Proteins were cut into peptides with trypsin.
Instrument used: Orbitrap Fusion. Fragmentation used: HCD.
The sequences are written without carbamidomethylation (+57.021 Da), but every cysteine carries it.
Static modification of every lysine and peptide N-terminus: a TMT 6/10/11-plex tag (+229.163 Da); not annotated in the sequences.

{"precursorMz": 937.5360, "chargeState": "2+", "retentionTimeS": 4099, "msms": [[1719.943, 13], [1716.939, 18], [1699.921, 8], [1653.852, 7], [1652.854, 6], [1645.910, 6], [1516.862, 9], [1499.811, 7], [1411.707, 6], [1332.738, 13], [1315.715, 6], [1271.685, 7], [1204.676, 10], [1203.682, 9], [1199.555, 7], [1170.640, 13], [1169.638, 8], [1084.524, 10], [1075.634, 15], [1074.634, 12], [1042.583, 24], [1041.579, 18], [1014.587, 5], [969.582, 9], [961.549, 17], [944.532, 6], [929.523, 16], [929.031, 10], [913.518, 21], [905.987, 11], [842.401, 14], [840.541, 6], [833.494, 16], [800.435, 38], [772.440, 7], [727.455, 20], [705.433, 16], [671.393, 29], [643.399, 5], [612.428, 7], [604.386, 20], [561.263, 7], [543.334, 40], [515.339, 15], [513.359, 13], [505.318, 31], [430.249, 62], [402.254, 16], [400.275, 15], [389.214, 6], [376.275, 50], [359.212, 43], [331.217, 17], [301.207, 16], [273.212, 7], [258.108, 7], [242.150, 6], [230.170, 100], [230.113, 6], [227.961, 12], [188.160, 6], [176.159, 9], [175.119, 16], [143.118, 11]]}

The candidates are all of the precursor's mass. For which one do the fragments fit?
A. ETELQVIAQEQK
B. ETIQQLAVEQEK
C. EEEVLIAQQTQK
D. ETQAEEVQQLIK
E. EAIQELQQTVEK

EAIQELQQTVEK (E). Ion matches (b and y): 5 for A, 3 for B, 2 for C, 2 for D and 16 for E.

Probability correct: 99%
Peak assignments:
  376.275 y1
  505.318 y2
  604.386 y3
  705.433 y4
  833.494 y5
  961.549 y6
  1074.634 y7
  1203.682 y8
  359.212 b1
  430.249 b2
  543.334 b3
  671.393 b4
  800.435 b5
  913.518 b6
  1041.579 b7
  1169.638 b8
  944.532 y6-NH3
  331.217 a1
  402.254 a2
  515.339 a3
  643.399 a4
  772.440 a5
  230.113 int. QT
  242.150 int. IQ
  258.108 int. QE
  230.170 cleaved tag
  1075.634 y7 M+1
  1204.676 y8 M+1